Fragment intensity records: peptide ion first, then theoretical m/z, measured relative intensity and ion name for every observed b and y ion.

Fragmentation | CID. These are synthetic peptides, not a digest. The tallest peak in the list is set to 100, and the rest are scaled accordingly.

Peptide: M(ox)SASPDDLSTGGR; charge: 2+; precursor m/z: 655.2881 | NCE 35
232.140 : 1 y2 | 235.075 : 12 b2 | 289.162 : 4 y3 | 295.666 : 1 y6++ | 306.112 : 11 b3
353.180 : 1 y7++ | 390.210 : 5 y4 | 393.144 : 22 b4 | 459.220 : 9 y9++ | 477.242 : 15 y5
490.197 : 1 b5 | 502.736 : 2 y10++ | 538.254 : 2 y11++ | 581.770 : 1 y12++ | 590.326 : 9 y6
605.224 : 3 b6 | 705.353 : 7 y7 | 720.250 : 5 b7 | 820.380 : 3 y8 | 833.335 : 4 b8
917.432 : 100 y9 | 920.367 : 3 b9 | 1004.464 : 49 y10 | 1021.414 : 2 b10 | 1075.501 : 11 y11
1078.436 : 1 b11 | 1135.457 : 1 b12 | 1162.533 : 2 y12

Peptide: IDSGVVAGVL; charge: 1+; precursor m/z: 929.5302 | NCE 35
288.192 : 1 y3 | 316.150 : 1 b3 | 359.229 : 2 y4 | 373.172 : 1 b4 | 458.297 : 10 y5
472.240 : 2 b5 | 557.366 : 2 y6 | 571.309 : 12 b6 | 614.387 : 8 y7 | 642.346 : 18 b7
699.367 : 28 b8 | 701.419 : 4 y8 | 798.436 : 100 b9 | 816.446 : 3 y9

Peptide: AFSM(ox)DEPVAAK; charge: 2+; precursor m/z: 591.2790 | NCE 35
218.150 : 6 y2 | 219.113 : 6 b2 | 243.158 : 1 y5++ | 289.187 : 11 y3 | 306.145 : 3 b3
365.193 : 1 y7++ | 388.255 : 1 y4 | 438.710 : 2 y8++ | 453.180 : 2 b4 | 482.226 : 100 y9++
485.308 : 18 y5 | 555.760 : 9 y10++ | 568.207 : 5 b5 | 614.351 : 8 y6 | 697.250 : 6 b6
729.378 : 20 y7 | 794.303 : 1 b7 | 876.413 : 12 y8 | 893.371 : 11 b8 | 963.445 : 40 y9
964.408 : 23 b9 | 1035.445 : 12 b10 | 1110.514 : 1 y10

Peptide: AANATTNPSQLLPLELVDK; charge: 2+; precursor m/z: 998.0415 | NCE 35
328.162 : 1 b4 | 361.208 : 3 y3 | 429.209 : 2 b5 | 474.292 : 6 y4 | 520.324 : 1 y9++
530.257 : 2 b6 | 584.353 : 1 y10++ | 603.335 : 3 y5 | 644.300 : 10 b7 | 676.395 : 1 y12++
716.419 : 1 y6 | 733.417 : 1 y13++ | 741.353 : 1 b8 | 813.472 : 100 y7 | 828.385 : 1 b9
834.464 : 3 y15++ | 869.983 : 3 y16++ | 926.556 : 34 y8 | 956.443 : 5 b10 | 962.523 : 1 y18++
1039.640 : 15 y9 | 1069.527 : 13 b11 | 1167.698 : 6 y10 | 1182.611 : 34 b12 | 1254.730 : 4 y11
1279.664 : 1 b13 | 1351.783 : 84 y12 | 1392.748 : 2 b14 | 1465.826 : 17 y13 | 1521.791 : 6 b15
1566.874 : 9 y14 | 1634.875 : 1 b16 | 1667.921 : 5 y15 | 1733.943 : 4 b17 | 1738.958 : 1 y16
1848.970 : 1 b18

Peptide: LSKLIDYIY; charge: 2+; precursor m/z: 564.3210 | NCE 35
182.081 : 7 y1 | 201.123 : 1 b2 | 278.197 : 1 b5++ | 295.165 : 2 y2 | 329.218 : 1 b3
417.242 : 7 b7++ | 442.302 : 1 b4 | 458.229 : 1 y3 | 473.784 : 30 b8++ | 507.779 : 100 y8++
555.386 : 16 b5 | 573.255 : 1 y4 | 670.413 : 3 b6 | 686.340 : 1 y5 | 799.424 : 1 y6
833.477 : 8 b7 | 927.519 : 1 y7 | 946.561 : 20 b8 | 1014.551 : 8 y8

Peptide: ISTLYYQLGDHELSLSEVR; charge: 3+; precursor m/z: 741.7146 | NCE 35
274.187 : 3 y2 | 302.171 : 1 b3 | 302.177 : 1 y5++ | 402.235 : 1 y7++ | 403.230 : 3 y3
415.255 : 2 b4 | 466.756 : 1 y8++ | 490.262 : 10 y4 | 535.285 : 3 y9++ | 578.318 : 4 b5
592.799 : 4 y10++ | 603.346 : 8 y5 | 621.310 : 12 y11++ | 646.320 : 2 b11++ | 677.852 : 11 y12++
690.378 : 19 y6 | 710.841 : 6 b12++ | 767.383 : 9 b13++ | 803.462 : 4 y7 | 810.899 : 5 b14++
823.413 : 63 y14++ | 867.441 : 1 b15++ | 869.440 : 2 b7 | 904.944 : 100 y15++ | 932.505 : 2 y8
961.486 : 30 y16++ | 975.478 : 1 b17++ | 982.524 : 2 b8 | 1012.010 : 62 y17++ | 1039.546 : 1 b9
1055.526 : 26 y18++ | 1069.564 : 1 y9 | 1154.573 : 1 b10 | 1184.591 : 1 y10 | 1241.612 : 1 y11
1291.632 : 1 b11 | 1354.696 : 1 y12 | 1420.674 : 1 b12 | 1482.755 : 1 y13 | 1533.758 : 1 b13
1620.790 : 1 b14 | 1733.875 : 1 b15

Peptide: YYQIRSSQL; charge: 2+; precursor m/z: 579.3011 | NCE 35
260.160 : 8 y2 | 327.134 : 24 b2 | 347.193 : 3 y3 | 352.208 : 1 y6++ | 406.208 : 2 b6++
416.238 : 12 y7++ | 434.225 : 19 y4 | 449.725 : 5 b7++ | 455.193 : 24 b3 | 497.769 : 8 y8++
513.754 : 100 b8++ | 568.277 : 9 b4 | 590.326 : 32 y5 | 703.410 : 44 y6 | 724.378 : 47 b5
811.410 : 9 b6 | 831.468 : 81 y7 | 898.442 : 24 b7 | 994.532 : 3 y8 | 1026.500 : 7 b8

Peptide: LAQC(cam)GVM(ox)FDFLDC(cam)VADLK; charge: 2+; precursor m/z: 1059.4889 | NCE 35
313.187 : 3 b3 | 375.224 : 16 y3 | 446.261 : 29 y4 | 473.218 : 7 b4 | 530.239 : 4 b5
540.773 : 1 y9++ | 545.329 : 9 y5 | 598.287 : 1 y10++ | 629.308 : 24 b6 | 705.360 : 45 y6
745.339 : 2 y12++ | 776.343 : 21 b7 | 794.873 : 1 y13++ | 820.387 : 70 y7 | 823.384 : 3 y14++
903.399 : 57 y15++ | 923.411 : 23 b8 | 933.471 : 46 y8 | 967.428 : 77 y16++ | 1038.438 : 33 b9
1080.539 : 50 y9 | 1185.507 : 16 b10 | 1195.566 : 73 y10 | 1298.591 : 26 b11 | 1342.635 : 77 y11
1413.618 : 22 b12 | 1489.670 : 100 y12 | 1573.648 : 6 b13 | 1588.739 : 15 y13 | 1645.760 : 32 y14
1672.717 : 15 b14 | 1743.754 : 10 b15 | 1805.791 : 15 y15 | 1858.781 : 19 b16 | 1933.849 : 1 y16
1971.865 : 4 b17

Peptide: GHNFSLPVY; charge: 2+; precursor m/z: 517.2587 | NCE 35
182.081 : 38 y1 | 195.088 : 1 b2 | 272.119 : 1 b5++ | 281.150 : 6 y2 | 309.131 : 1 b3
377.188 : 10 b7++ | 378.202 : 91 y3 | 426.722 : 46 b8++ | 456.199 : 6 b4 | 488.748 : 1 y8++
491.286 : 5 y4 | 543.231 : 4 b5 | 578.318 : 3 y5 | 656.315 : 100 b6 | 725.387 : 4 y6
753.368 : 7 b7 | 839.430 : 1 y7 | 852.436 : 94 b8 | 976.489 : 1 y8

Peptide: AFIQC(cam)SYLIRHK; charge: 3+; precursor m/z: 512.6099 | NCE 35
219.113 : 17 b2 | 220.640 : 1 y3++ | 277.182 : 1 y4++ | 284.172 : 1 y2 | 332.197 : 4 b3
333.724 : 1 y5++ | 415.256 : 1 y6++ | 440.273 : 21 y3 | 458.772 : 1 y7++ | 460.255 : 1 b4
538.787 : 12 y8++ | 553.357 : 1 y4 | 602.816 : 49 y9++ | 620.286 : 1 b5 | 626.829 : 1 b10++
659.358 : 100 y10++ | 666.441 : 1 y5 | 695.358 : 1 b11++ | 707.318 : 1 b6 | 732.893 : 5 y11++
829.504 : 1 y6 | 870.381 : 1 b7 | 916.536 : 1 y7 | 983.466 : 1 b8 | 1076.567 : 1 y8
1096.550 : 1 b9 | 1252.651 : 1 b10

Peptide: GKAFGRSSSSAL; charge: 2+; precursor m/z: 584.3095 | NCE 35
186.124 : 11 b2 | 203.139 : 2 y2 | 257.161 : 4 b3 | 290.171 : 1 y3 | 309.180 : 1 b6++
352.696 : 1 b7++ | 377.203 : 2 y4 | 382.698 : 1 y8++ | 396.212 : 1 b8++ | 404.229 : 7 b4
439.728 : 4 b9++ | 456.233 : 3 y9++ | 461.251 : 1 b5 | 483.244 : 20 b10++ | 518.762 : 100 b11++
551.267 : 6 y6 | 555.799 : 5 y11++ | 617.352 : 7 b6 | 704.384 : 2 b7 | 707.368 : 2 y7
764.390 : 20 y8 | 791.416 : 6 b8 | 878.448 : 5 b9 | 911.458 : 33 y9 | 965.480 : 3 b10
982.495 : 54 y10 | 1036.517 : 2 b11

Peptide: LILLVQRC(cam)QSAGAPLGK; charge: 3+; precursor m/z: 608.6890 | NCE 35
204.134 : 1 y2 | 227.175 : 16 b2 | 243.158 : 2 y5++ | 307.187 : 1 y7++ | 317.218 : 1 y3
340.259 : 17 b3 | 414.271 : 9 y4 | 418.789 : 9 b7++ | 453.344 : 11 b4 | 485.308 : 8 y5
494.748 : 10 y10++ | 498.805 : 10 b8++ | 542.330 : 24 y6 | 552.412 : 26 b5 | 562.834 : 20 b9++
572.798 : 42 y11++ | 613.367 : 5 y7 | 636.828 : 42 y12++ | 641.869 : 12 b11++ | 670.379 : 3 b12++
680.471 : 7 b6 | 686.362 : 36 y13++ | 700.399 : 27 y8 | 705.898 : 5 b13++ | 742.904 : 45 y14++
799.446 : 100 y15++ | 810.966 : 3 b15++ | 828.457 : 7 y9 | 836.572 : 5 b7 | 839.477 : 12 b16++
855.988 : 21 y16++ | 988.488 : 5 y10 | 996.602 : 1 b8 | 1124.661 : 1 b9 | 1144.589 : 1 y11
1410.789 : 1 b13